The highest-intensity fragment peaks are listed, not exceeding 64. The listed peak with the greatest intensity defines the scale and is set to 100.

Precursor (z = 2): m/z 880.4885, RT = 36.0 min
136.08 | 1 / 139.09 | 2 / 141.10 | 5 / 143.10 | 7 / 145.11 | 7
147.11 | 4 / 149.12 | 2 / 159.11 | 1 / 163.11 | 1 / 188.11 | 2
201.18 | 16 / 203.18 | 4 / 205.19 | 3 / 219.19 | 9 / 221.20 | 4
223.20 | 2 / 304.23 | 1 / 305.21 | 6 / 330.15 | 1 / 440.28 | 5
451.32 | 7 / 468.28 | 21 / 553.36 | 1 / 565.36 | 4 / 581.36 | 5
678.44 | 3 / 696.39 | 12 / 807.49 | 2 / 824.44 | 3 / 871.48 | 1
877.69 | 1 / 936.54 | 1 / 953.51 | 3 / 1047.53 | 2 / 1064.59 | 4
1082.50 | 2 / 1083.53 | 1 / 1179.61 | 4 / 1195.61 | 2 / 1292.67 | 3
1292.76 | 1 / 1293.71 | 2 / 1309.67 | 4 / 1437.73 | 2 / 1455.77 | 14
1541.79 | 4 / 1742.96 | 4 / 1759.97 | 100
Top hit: (+304.21)-YIDQEELNK(+304.21)
Confidence in the match: firm, 99%
PTMs: an iTRAQ 8-plex tag on the N-terminus and an iTRAQ 8-plex tag on K9; Molecular formula: C64[13C]14H126N18[15N]2O25; Calculated mass: 1758.9613 Da; Precursor error: +0.6 ppm; Intensity explained: 63%; Bond coverage: 8 of 8; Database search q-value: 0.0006; Measured neutral mass: 1758.962 Da; Residues the ladder does not order: none
Fragment matches:
136.08 imm. Y
305.21 cleaved tag
440.28 a1
451.32 y1
468.28 b1
553.36 a2
565.36 y2
581.36 b2
678.44 y3
696.39 b3
807.49 y4
824.44 b4
871.48 prec-H2O^2+
936.54 y5
1064.59 y6
1179.61 y7
1195.61 b7
1309.67 b8
1759.97 prec

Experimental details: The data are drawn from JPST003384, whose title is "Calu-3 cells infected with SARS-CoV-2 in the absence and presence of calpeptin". Derived from Homo sapiens. The sample: strain: Calu-3; material: cells. For digestion, trypsin was used. Measurements were performed with TripleTOF 5600 as the instrument.